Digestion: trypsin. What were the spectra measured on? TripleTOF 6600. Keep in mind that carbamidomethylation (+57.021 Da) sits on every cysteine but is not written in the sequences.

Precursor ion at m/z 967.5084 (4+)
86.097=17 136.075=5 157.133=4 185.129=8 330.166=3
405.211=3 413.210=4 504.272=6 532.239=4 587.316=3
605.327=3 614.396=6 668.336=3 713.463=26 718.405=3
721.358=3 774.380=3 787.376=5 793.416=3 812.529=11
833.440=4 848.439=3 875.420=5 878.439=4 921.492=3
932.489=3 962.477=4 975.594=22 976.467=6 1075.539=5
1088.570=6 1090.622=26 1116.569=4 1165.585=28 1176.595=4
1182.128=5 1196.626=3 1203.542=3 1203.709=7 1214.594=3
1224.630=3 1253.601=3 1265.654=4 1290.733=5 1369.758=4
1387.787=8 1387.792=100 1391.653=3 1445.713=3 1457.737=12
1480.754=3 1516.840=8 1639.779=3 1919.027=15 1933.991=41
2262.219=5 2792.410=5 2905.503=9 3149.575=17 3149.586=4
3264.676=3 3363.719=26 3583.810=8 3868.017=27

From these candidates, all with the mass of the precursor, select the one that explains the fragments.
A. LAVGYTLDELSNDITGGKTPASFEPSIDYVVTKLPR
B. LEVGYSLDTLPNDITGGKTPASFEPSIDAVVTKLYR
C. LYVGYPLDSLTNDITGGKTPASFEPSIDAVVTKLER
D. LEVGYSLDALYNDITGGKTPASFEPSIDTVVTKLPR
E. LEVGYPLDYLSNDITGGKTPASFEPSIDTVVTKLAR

Best fit: A
Matched b and y ions by option: 24 for A, 1 for B, 0 for C, 5 for D and 0 for E.

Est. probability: 99%
Identified fragments:
y12: 1387.792
parent^2: 1933.991
y6: 713.463
y9: 1090.622
y31: 3363.719
y8: 975.594
L/I immonium: 86.097
y17: 1919.027
y7: 812.529
y27: 2905.503
b2: 185.129
y33: 3583.810
y13: 1516.840
y10: 1203.709
b5: 504.272
y5: 614.396
y22^2: 1182.128
y26: 2792.410
Y immonium: 136.075
y21: 2262.219
y11: 1290.733
y12-H2O: 1369.758
int. PASFE: 532.239
y29: 3149.586
b8: 833.440
a2: 157.133
b9: 962.477
b6: 605.327
b7: 718.405
b6-H2O: 587.316
int. TLD: 330.166
b13: 1391.653